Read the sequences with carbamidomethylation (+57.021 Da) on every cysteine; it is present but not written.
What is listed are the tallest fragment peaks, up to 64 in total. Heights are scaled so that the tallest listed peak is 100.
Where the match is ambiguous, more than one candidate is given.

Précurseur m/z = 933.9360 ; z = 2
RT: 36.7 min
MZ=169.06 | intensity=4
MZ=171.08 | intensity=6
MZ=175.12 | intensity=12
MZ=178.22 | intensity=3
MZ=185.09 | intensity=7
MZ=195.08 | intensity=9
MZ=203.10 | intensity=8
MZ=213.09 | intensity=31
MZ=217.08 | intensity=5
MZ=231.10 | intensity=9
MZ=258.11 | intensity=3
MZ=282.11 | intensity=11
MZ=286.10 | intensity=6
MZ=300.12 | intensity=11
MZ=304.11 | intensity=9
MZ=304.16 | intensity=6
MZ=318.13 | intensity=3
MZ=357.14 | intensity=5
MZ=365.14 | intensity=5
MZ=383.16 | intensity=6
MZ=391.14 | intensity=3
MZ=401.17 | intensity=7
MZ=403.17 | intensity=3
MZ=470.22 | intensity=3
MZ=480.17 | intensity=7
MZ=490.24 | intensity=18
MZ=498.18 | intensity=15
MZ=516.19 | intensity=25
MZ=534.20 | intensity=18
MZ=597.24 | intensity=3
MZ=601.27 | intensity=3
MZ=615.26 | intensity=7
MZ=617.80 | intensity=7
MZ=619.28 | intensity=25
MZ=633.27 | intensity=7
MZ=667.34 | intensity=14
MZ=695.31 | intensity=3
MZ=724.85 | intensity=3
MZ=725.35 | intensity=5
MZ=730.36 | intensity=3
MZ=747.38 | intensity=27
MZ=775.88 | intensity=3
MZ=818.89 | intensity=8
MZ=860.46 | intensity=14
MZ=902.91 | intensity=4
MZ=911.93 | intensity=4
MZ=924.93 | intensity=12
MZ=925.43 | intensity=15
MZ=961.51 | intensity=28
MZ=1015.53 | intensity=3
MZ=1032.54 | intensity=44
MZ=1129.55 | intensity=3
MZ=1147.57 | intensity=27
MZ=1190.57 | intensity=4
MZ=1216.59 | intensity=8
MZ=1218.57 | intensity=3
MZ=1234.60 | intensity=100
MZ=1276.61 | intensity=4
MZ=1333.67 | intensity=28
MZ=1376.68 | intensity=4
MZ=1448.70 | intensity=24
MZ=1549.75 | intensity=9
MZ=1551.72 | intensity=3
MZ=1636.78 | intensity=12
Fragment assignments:
- y1, 175.12
- a2, 203.10
- b2-H2O, 213.09
- internal TD, 217.08
- b2, 231.10
- internal STD-H2O, 286.10
- b3-H2O, 300.12
- internal STD, 304.11
- y2, 304.16
- b3, 318.13
- internal SSTD, 391.14
- b4-H2O, 401.17
- y3, 490.24
- b5-H2O, 516.19
- b5, 534.20
- y4-H2O, 601.27
- b6-H2O, 615.26
- y10(2+), 617.80
- y4, 619.28
- b6, 633.27
- y11(2+), 667.34
- y12(2+), 724.85
- y12(2+) M+1, 725.35
- y5-NH3, 730.36
- y5, 747.38
- y14(2+), 818.89
- y6, 860.46
- prec-H2O(2+), 924.93
- prec-H2O(2+) M+1, 925.43
- y7, 961.51
- y8-NH3, 1015.53
- y8, 1032.54
- y9-H2O, 1129.55
- y9, 1147.57
- y10-H2O, 1216.59
- y10, 1234.60
- y11, 1333.67
- y12, 1448.70
- y13, 1549.75
- y14, 1636.78
Top candidate: [Acetyl]-TSSTDVSDATIKEWER
How sure: likely, 80%
Alternatives: something else - unlikely, 20%

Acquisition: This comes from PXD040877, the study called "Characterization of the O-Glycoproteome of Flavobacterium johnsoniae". Species: Flavobacterium johnsoniae UW101. Digestion was done with trypsin. Spectra from Orbitrap Fusion Lumos.